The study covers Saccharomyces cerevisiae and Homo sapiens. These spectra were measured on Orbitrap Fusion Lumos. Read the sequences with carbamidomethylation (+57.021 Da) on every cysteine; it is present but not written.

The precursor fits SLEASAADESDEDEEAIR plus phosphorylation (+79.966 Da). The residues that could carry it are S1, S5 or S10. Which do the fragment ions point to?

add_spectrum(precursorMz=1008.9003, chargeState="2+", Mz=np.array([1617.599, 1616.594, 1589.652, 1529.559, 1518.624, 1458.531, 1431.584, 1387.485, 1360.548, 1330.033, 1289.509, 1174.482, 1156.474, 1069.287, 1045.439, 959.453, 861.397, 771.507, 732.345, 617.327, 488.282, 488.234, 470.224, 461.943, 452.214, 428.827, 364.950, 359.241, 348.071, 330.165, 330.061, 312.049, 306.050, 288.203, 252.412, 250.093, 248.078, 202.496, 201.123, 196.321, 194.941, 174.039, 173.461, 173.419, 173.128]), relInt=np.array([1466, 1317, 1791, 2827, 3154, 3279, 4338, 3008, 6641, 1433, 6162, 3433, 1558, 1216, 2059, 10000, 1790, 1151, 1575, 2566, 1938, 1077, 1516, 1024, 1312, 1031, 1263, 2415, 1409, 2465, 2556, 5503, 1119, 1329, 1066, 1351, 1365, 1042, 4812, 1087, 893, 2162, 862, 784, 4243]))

It is on S10, making the peptide SLEASAADES(ph)DEDEEAIR. S10 accounts for b5 at 488.234, y11 at 1387.485 and y12 at 1458.531, which S5 cannot do. The observation of b2 at 201.123, y11 at 1387.485 and y12 at 1458.531 is consistent with S10 and inconsistent with S1.

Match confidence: 99%
Fragment ions: y2 +IR at 288.203 | y3 +A at 359.241 | y4 +E at 488.282 | y5 +E at 617.327 | y6 +D at 732.345 | y7 +E at 861.397 | y11 at 1387.485 | y12 +A at 1458.531 | y14 +SA at 1616.594 | b2 +SL at 201.123 | b3 +E at 330.165 | b5 +AS at 488.234 | y9-H3PO4 at 1045.439 | y10-H3PO4 at 1174.482 | y11-H3PO4 at 1289.509 | y12-H3PO4 at 1360.548 | y14-H3PO4 at 1518.624 | y15-H3PO4 at 1589.652 | b5-H2O at 470.224 | a2 at 173.128 | y14 M+1 at 1617.599